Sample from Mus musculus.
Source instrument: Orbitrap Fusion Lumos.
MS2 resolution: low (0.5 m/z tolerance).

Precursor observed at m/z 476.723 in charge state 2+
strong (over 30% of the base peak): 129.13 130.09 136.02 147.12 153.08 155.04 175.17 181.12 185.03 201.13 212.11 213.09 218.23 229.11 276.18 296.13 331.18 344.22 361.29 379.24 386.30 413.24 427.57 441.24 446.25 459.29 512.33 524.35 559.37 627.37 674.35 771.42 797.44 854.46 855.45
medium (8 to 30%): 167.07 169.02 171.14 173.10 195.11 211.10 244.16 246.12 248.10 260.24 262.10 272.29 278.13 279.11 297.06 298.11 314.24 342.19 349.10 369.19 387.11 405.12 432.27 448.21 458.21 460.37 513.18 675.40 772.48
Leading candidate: T(+79.97)PDIDLAK (99%)
Elemental formula: C38H66N9O17P
Theoretical neutral mass: 951.4314 Da
Matched intensity: 29%
Bonds covered: 7 of 7
Source protein: Neural cell adhesion molecule 1 (Ncam1, P13595)
Location: 1030-1037
Species: Mus musculus
Peak assignments:
mz,ion
147.12,y1
218.23,y2
331.18,y3
446.25,y4
559.37,y5
674.35,y6
771.42,y7
386.30,y7++
279.11,b2
129.13,y1-H2O
314.24,y3-NH3
181.12,b2-H3PO4
296.13,b3-H3PO4
427.57,precursor-H3PO4++
772.48,y7 M+1